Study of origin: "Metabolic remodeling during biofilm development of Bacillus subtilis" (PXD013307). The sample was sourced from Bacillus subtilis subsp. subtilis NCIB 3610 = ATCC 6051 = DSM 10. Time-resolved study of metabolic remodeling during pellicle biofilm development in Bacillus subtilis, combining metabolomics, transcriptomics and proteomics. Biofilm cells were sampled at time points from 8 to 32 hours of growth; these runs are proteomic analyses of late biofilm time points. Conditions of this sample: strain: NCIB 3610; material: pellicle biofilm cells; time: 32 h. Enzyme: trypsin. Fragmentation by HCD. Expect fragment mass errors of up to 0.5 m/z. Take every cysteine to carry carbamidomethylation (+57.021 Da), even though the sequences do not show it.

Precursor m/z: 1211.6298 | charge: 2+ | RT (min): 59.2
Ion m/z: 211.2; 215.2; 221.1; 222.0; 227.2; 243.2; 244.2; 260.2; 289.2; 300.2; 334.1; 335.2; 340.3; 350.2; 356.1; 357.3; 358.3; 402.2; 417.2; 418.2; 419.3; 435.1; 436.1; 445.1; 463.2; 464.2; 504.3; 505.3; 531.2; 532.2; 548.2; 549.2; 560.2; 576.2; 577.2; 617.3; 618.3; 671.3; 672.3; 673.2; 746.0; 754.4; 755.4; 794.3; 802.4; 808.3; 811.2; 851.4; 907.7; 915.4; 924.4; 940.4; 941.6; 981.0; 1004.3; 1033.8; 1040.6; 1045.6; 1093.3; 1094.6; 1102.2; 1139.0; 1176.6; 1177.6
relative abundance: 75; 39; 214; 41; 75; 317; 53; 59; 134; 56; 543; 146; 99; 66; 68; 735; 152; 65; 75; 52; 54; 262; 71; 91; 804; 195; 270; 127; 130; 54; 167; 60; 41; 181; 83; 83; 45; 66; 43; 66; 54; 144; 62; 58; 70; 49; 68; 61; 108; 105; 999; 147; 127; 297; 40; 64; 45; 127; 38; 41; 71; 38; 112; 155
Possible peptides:
- GYIELPELSEDHVWHLFPIK, 0.99
PTMs: none | Mass error: +3.4 ppm | Explained intensity: 66% | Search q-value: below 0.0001 | Protein: 3-oxo-glucose-6-phosphate:glutamate aminotransferase (ntdA, O07566) | Species: Bacillus subtilis
Annotated peaks: b(2) (221.1), y(2)-17 (243.2), y(2) (260.2), b(3) (334.1), y(3)-17 (340.3), y(3) (357.3), y(3) iso1 (358.3), a(4) (435.1), b(4)-18 (445.1), b(4) (463.2), b(4) iso1 (464.2), y(4) (504.3), a(5) (548.2), b(5) (576.2), b(5) iso1 (577.2), y(5) (617.3), y(5) iso1 (618.3), b(6) (673.2), y(6) (754.4), y(6) iso1 (755.4), b(7) (802.4), b(8) (915.4), y(15)(2+) (924.4), y(7) (940.4), y(9) (1176.6)